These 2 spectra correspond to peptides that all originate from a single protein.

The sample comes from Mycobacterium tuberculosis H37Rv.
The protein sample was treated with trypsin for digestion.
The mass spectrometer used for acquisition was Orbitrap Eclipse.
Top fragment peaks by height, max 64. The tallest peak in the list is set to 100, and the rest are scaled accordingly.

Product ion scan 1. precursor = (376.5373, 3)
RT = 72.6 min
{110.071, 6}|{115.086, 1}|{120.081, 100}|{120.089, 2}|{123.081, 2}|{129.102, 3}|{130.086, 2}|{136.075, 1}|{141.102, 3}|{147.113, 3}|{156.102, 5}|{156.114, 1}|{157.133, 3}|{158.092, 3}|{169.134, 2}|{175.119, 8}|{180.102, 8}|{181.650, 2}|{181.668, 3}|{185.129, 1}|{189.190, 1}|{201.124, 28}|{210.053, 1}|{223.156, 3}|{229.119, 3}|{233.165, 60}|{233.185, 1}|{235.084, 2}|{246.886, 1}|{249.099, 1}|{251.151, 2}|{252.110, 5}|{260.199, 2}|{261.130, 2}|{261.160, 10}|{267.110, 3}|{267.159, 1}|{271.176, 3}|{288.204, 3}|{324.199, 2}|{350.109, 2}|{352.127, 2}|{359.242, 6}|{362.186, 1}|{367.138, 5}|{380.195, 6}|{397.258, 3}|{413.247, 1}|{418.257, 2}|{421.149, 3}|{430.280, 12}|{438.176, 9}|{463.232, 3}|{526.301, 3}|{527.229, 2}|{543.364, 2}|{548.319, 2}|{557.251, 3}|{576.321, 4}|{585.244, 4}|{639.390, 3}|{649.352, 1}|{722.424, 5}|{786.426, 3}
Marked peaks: 175.119: y1 +R; 288.204: y2 +L; 359.242: y3 +A; 430.280: y4 +A; 543.364: y5 +L; 252.110: b2 +NH; 367.138: b3 +D; 438.176: b4 +A; 585.244: b5 +F; 158.092: y1-17; 271.176: y2-17; 235.084: b2-17; 350.109: b3-17; 421.149: b4-17; 557.251: a5; 157.133: internal LA-28; 185.129: internal LA; 233.165: internal FL-28; 261.160: internal FL; 110.071: immonium H; 120.081: immonium F
Suggested sequence: NHDAFLAALR
Est. probability: 99%
Next best: none found

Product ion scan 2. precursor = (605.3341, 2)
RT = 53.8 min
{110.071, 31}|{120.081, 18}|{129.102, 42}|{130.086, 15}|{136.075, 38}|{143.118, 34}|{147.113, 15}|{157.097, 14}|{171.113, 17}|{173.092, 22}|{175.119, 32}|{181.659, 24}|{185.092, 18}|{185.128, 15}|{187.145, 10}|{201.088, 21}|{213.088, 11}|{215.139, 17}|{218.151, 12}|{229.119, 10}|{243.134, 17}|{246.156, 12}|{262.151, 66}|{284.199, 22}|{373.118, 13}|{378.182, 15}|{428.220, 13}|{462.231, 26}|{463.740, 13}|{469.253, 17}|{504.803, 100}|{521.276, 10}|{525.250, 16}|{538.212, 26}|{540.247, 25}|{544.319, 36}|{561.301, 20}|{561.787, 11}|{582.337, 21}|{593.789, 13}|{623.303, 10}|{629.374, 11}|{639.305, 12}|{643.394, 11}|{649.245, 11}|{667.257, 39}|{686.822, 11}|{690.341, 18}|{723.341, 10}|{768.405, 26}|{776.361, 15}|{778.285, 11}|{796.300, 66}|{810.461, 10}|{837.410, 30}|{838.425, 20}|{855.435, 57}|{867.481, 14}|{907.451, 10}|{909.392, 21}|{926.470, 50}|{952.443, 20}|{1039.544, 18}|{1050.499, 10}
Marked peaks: 147.113: y1 +K; 469.253: y4 +GQH; 582.337: y5 +L; 768.405: y7 +GE; 855.435: y8 +S; 428.220: y8(2+); 926.470: y9 +A; 463.740: y9(2+); 171.113: b2 +GL; 284.199: b3 +L; 129.102: y1-18; 130.086: y1-17; 143.118: a2; 110.071: immonium H
Suggested sequence: GLLASGELGQHK
Est. probability: 99%
Next best: none found
Probable co-eluting peptide: C[+57.0215]PDFEVAESR, 2+, precursor 605.26. Ions: 175.119: y1; 262.151: y2; 373.118: b3; 462.231: y4; 561.301: y5; 690.341: y6; 837.410: y7; 952.443: y8

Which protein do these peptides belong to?
Uncharacterized protein Rv1148c (Rv1148c, P9WM55).

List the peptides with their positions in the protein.
NHDAFLAALR (264-273), GLLASGELGQHK (274-285).

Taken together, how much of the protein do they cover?
Together they cover 22 out of 454 residues (5%).